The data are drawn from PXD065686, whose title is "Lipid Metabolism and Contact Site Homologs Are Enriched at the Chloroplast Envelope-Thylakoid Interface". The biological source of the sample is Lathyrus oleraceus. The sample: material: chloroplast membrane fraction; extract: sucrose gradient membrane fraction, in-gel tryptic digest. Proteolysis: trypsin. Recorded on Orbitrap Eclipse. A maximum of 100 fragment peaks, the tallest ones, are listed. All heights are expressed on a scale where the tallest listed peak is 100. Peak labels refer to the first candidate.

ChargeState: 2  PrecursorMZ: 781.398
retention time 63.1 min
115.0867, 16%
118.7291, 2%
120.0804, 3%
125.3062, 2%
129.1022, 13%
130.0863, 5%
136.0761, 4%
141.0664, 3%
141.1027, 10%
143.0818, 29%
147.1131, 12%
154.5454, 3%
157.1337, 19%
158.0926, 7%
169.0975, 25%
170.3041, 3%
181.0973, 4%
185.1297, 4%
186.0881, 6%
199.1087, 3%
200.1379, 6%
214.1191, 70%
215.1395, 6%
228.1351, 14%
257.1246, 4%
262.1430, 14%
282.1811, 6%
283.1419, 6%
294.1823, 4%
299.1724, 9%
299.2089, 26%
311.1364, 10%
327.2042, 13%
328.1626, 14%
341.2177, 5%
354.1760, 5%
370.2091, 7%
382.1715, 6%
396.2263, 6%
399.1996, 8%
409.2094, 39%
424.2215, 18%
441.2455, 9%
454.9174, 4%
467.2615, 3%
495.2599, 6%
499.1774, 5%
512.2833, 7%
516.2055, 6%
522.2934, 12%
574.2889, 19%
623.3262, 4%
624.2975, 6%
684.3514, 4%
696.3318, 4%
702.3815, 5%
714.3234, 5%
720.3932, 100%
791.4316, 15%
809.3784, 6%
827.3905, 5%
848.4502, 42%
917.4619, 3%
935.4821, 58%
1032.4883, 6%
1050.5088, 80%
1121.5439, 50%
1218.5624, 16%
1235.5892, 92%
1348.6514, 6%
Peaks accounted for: 147.1131 is y1, 262.1430 is y2, 409.2094 is y3, 522.2934 is y4, 720.3932 is y6, 791.4316 is y7, 848.4502 is y8, 935.4821 is y9, 1050.5088 is y10, 1121.5439 is y11, 1235.5892 is y12, 143.0818 is b2, 214.1191 is b3, 327.2042 is b4, 441.2455 is b5, 512.2833 is b6, 129.1022 is y1-18, 130.0863 is y1-17, 702.3815 is y6-18, 1218.5624 is y12-17, 424.2215 is b5-17, 495.2599 is b6-17, 696.3318 is b8-18, 115.0867 is a2, 299.2089 is a4, 141.1027 is int AP-28, 157.1337 is int AI-28, 158.0926 is int NA-28, 169.0975 is int AP, 181.0973 is int PT-18, 185.1297 is int AI, 186.0881 is int NA, 199.1087 is int PT, 200.1379 is int IN-28, 215.1395 is int TI, 228.1351 is int IN, 299.1724 is int AIN, 370.2091 is int AAIN, 574.2889 is int PTIFD, 120.0804 is Imm-F
Rank 1: AAAINADSGAPTIFDK (confident, 99%)
PTMs: none; Formula: C68H108N18O24; Matched intensity: 85%; Backbone bonds with an ion: 13 of 15; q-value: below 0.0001; Measured neutral mass: 1560.781 Da; Residues whose order the peaks leave open: P11-T12